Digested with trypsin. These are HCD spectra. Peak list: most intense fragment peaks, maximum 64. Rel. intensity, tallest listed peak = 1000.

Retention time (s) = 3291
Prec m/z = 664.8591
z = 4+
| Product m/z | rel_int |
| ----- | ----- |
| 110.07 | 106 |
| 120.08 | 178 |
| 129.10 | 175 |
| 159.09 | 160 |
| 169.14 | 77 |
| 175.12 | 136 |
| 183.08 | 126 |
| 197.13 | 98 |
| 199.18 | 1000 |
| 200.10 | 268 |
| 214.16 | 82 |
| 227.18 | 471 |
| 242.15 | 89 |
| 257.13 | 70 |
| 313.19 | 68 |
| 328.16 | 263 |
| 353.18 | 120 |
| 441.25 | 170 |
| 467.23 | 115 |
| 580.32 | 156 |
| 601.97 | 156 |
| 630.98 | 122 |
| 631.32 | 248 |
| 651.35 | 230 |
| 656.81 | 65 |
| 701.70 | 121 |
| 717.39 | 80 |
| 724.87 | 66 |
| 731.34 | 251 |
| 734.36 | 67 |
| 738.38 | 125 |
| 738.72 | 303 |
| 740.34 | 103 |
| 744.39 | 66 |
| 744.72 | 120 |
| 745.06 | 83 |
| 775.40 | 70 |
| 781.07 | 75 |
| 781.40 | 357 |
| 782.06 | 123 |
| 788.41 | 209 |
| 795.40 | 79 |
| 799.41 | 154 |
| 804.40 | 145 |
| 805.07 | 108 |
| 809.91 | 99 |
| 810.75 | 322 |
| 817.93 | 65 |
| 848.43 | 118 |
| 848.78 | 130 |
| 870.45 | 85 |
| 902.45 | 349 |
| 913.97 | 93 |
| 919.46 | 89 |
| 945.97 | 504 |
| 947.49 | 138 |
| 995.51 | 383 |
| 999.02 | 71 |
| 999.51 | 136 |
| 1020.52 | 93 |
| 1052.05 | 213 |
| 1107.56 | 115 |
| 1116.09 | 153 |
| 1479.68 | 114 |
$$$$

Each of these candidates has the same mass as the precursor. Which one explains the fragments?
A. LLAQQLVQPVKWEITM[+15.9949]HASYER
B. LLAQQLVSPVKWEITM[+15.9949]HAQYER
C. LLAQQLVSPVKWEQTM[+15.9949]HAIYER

Answer: C
Matching b and y ions: 12 for A, 17 for B and 19 for C.

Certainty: good
Peaks accounted for:
  175.12 y1 +R
  467.23 y3 +YE
  580.32 y4 +I
  651.35 y5 +A
  788.41 y6 +H
  1479.68 y11
  740.34 y11++
  804.40 y12++ +K
  902.45 y14++ +PV
  601.97 y14+++
  945.97 y15++ +S
  630.98 y15+++
  995.51 y16++ +V
  1052.05 y17++ +L
  701.70 y17+++
  1116.09 y18++ +Q
  744.39 y18+++
  810.75 y20+++ +AQ
  227.18 b2 +LL
  731.34 y11-H2O++
  795.40 y12-H2O++
  870.45 y14-CH4SO++
  913.97 y15-CH4SO++
  1107.56 y18-NH3++
  199.18 a2
  169.14 int. PV-CO
  197.13 int. PV
  200.10 int. AQ
  214.16 int. QL-CO
  242.15 int. QL
  257.13 int. QQ
  313.19 int. LAQ
  328.16 int. AQQ
  441.25 int. LAQQ
  110.07 immonium H
  159.09 immonium W
  631.32 y15+++ M+1